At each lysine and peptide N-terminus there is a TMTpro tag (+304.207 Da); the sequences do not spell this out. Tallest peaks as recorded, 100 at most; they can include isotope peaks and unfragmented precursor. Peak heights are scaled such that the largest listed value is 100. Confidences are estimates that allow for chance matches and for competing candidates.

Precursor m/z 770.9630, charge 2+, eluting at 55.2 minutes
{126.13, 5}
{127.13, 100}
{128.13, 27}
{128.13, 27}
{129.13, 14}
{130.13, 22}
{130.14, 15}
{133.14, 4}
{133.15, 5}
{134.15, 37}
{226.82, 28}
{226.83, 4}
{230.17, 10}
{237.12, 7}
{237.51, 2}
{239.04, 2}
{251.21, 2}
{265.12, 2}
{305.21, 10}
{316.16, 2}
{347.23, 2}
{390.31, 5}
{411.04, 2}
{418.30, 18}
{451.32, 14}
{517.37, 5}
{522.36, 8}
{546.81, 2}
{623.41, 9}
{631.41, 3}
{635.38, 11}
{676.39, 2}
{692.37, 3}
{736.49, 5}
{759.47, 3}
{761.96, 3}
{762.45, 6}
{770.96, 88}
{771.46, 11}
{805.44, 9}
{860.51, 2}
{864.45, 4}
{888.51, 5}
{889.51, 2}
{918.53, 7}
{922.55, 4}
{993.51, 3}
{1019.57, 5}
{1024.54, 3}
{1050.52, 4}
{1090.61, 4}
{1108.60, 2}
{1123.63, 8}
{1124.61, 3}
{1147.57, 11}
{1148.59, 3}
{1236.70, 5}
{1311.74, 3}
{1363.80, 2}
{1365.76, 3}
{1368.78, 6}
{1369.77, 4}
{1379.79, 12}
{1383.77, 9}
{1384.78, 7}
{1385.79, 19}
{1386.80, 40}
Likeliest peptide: LSNGELTAK
Conf.: almost certain, 99%
Modifications: only the fixed ones | Molecular formula: C55[13C]14H119N13[15N]4O21 | Precursor error: -0.2 ppm | Matched intensity: 66% | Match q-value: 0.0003 | Observed mass: 1539.911 Da
Identified fragments:
- 126.13: reporter ion
- 127.13: reporter ion
- 128.13: reporter ion
- 128.13: reporter ion
- 129.13: reporter ion
- 130.13: reporter ion
- 130.14: reporter ion
- 133.14: reporter ion
- 133.15: reporter ion
- 134.15: reporter ion
- 305.21: whole tag
- 390.31: a_1
- 418.30: b_1
- 451.32: y_1
- 522.36: y_2
- 623.41: y_3
- 676.39: b_4
- 736.49: y_4
- 761.96: parent-18(2+)
- 762.45: parent-17(2+)
- 770.96: parent(2+)
- 771.46: parent(2+)+i
- 805.44: b_5
- 918.53: b_6
- 922.55: y_6
- 1019.57: b_7
- 1090.61: b_8
- 1123.63: y_8

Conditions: Peptides were produced with trypsin as the protease. Spectra from Orbitrap Fusion Lumos.